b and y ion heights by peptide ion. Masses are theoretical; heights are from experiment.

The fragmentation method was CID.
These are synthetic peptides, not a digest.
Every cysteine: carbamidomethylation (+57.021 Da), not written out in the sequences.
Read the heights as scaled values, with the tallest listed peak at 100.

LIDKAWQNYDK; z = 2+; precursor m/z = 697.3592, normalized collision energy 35
227.175	5	b2
262.140	8	y2
342.202	9	b3
425.203	9	y3
428.240	2	b7^2
470.297	10	b4
526.762	31	y8^2
539.246	23	y4
541.334	28	b5
566.793	2	b9^2
584.275	70	y9^2
624.306	3	b10^2
640.817	22	y10^2
667.305	24	y5
727.414	16	b6
853.384	90	y6
855.472	16	b7
924.421	100	y7
969.515	7	b8
1052.516	19	y8
1132.579	10	b9
1167.543	47	y9
1247.605	29	b10

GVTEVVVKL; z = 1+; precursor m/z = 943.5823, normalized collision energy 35
359.265	6	y3
387.187	5	b4
458.334	13	y4
486.256	25	b5
557.402	19	y5
585.324	54	b6
684.393	54	b7
686.445	1	y6
787.492	3	y7
812.488	100	b8

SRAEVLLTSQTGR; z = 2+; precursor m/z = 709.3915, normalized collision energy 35
232.140	4	y2
244.140	18	b2
315.178	9	b3
328.690	1	b6^2
333.188	8	y3
385.232	5	b7^2
435.756	3	b8^2
438.251	1	y8^2
444.220	56	b4
461.247	10	y4
479.272	3	b9^2
543.289	23	b5
548.279	33	y5
552.306	3	y10^2
593.825	3	b11^2
622.336	4	b12^2
649.326	71	y6
656.373	45	b6
665.875	10	y12^2
762.410	85	y7
769.457	62	b7
870.504	28	b8
875.495	100	y8
957.536	15	b9
974.563	99	y9
1085.595	32	b10
1103.605	28	y10
1174.643	87	y11
1186.643	12	b11
1243.664	21	b12

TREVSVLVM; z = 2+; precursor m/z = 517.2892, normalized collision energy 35
150.058	3	y1
249.127	10	y2
362.211	5	y3
393.229	16	b7^2
442.764	100	b8^2
461.279	2	y4
486.267	6	b4
548.311	2	y5
573.299	1	b5
672.367	10	b6
785.452	32	b7
884.520	30	b8

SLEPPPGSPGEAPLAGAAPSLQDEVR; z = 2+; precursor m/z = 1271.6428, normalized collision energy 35
765.378	2	b8
943.484	11	y8
1010.011	3	y21^2
1014.521	4	y9
1048.495	1	b11
1058.537	5	y22^2
1107.063	100	y23^2
1119.532	3	b12
1142.580	4	y11
1171.585	3	y24^2
1213.617	2	y12
1400.706	2	b15
1423.754	6	y14
1494.791	3	y15
1528.764	2	b17
1599.801	5	b18
1777.908	6	y18

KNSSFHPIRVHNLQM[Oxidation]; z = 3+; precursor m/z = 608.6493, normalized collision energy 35
294.112	6	y2
351.172	3	b6^2
399.698	1	b7^2
407.196	4	y3
417.209	2	b4
456.240	2	b8^2
457.237	2	y7^2
513.779	2	y8^2
521.239	6	y4
534.291	8	b9^2
562.306	25	y9^2
564.278	3	b5
583.825	5	b10^2
630.835	3	y10^2
652.355	39	b11^2
658.298	4	y5
701.337	22	b6
704.369	4	y11^2
709.376	17	b12^2
747.885	5	y12^2
757.366	15	y6
765.918	65	b13^2
791.401	24	y13^2
798.389	2	b7
829.947	100	b14^2
848.423	90	y14^2
911.473	2	b8
913.467	3	y7
1123.604	4	y9

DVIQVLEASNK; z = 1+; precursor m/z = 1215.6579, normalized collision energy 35
348.188	4	y3
419.225	48	y4
456.245	23	b4
548.267	49	y5
555.314	73	b5
661.352	92	y6
668.398	53	b6
760.420	52	y7
797.440	76	b7
868.477	100	b8
888.479	39	y8
955.509	47	b9
1001.563	47	y9
1069.552	17	b10
1100.631	80	y10

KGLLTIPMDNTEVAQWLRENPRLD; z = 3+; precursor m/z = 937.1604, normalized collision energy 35
412.292	2	b4
513.340	1	b5
614.326	2	y5
626.424	7	b6
748.902	2	y12^2
899.469	2	y7
920.969	10	y15^2
969.544	3	b9
978.482	2	y16^2
1012.553	1	y8
1044.002	2	y17^2
1083.587	4	b10
1092.529	100	y18^2
1098.578	2	b19^2
1149.071	14	y19^2
1155.599	1	b20^2
1199.595	22	y20^2
1256.137	7	y21^2
1312.679	2	y22^2
1313.677	2	b12
1341.189	8	y23^2

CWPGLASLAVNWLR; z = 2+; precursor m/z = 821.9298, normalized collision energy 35
288.203	3	y2
347.117	22	b2
444.170	3	b3
474.282	6	y3
501.191	2	b4
571.838	3	y10^2
588.325	21	y4
600.348	4	y11^2
614.276	16	b5
648.875	100	y12^2
685.313	21	b6
687.394	30	y5
741.914	8	y13^2
758.431	30	y6
772.345	13	b7
871.515	11	y7
885.429	10	b8
956.466	9	b9
958.547	28	y8
1029.584	30	y9
1055.534	14	b10
1142.668	5	y10
1169.577	5	b11
1199.690	8	y11
1296.742	97	y12
1355.656	3	b12
1468.741	6	b13

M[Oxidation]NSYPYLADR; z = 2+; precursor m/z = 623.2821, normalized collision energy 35
262.086	18	b2
290.146	6	y2
349.118	10	b3
361.183	11	y3
367.695	2	y6^2
449.227	4	y7^2
474.267	7	y4
512.181	14	b4
637.330	3	y5
734.383	100	y6
772.297	1	b6
885.381	5	b7
897.446	33	y7
956.418	2	b8
984.479	18	y8
1071.445	2	b9
1098.521	5	y9

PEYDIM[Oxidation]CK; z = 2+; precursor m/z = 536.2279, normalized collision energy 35
227.103	33	b2
307.143	6	y2
390.166	11	b3
423.180	2	y6^2
454.179	13	y3
487.702	2	y7^2
505.193	23	b4
567.263	22	y4
618.277	6	b5
682.290	18	y5
765.312	3	b6
845.353	100	y6
925.343	3	b7
974.396	18	y7

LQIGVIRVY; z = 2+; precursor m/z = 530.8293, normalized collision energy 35
182.081	2	y1
242.150	56	b2
281.150	6	y2
355.234	21	b3
390.758	5	b7^2
410.258	4	y7^2
412.255	3	b4
437.251	15	y3
440.292	13	b8^2
474.287	4	y8^2
511.324	16	b5
550.335	34	y4
624.408	7	b6
649.403	8	y5
706.425	64	y6
780.509	12	b7
819.509	100	y7
879.577	5	b8